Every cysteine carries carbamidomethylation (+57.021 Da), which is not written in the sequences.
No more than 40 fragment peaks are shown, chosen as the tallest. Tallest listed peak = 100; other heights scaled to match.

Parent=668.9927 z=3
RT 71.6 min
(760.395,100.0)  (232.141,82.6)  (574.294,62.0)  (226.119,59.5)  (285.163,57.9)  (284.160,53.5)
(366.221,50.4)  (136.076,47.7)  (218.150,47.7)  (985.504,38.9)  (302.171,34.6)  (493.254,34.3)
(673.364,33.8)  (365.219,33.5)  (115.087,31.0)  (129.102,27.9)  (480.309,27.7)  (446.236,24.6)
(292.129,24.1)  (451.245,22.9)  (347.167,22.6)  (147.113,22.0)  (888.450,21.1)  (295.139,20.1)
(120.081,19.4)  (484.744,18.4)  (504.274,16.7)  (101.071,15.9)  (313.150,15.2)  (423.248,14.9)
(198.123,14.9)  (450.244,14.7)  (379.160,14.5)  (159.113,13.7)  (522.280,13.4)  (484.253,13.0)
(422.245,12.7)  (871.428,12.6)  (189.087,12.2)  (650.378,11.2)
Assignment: VSYQLADGGEPQSVQVDGR (90%)
PTMs: none; Bonds covered: 8 of 18; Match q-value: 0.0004; Residues the ladder does not order: V1-E10, G18-R19
Fragment annotation:
  101.07 imm Q
  136.08 imm Y
  159.11 a2
  198.12 PQ-CO internal
  226.12 PQ internal
  232.14 y2
  292.13 YQ internal
  295.14 PQS-H2O internal
  313.15 PQS internal
  347.17 y3
  379.16 SYQ internal
  446.24 y4
  484.25 y9-H2O++
  484.74 y9-NH3++
  493.25 y9++
  574.29 y5
  673.36 y6
  760.40 y7
  871.43 y8-NH3
  888.45 y8
  985.50 y9

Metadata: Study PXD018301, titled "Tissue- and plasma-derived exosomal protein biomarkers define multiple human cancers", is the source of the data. Species in the dataset: Homo sapiens and Mus musculus. Sample details: material: exosomes from cell culture supernatant; extract: sequential ultracentrifugation, tryptic digest. Protease for the digest: trypsin. Fragmentation: HCD.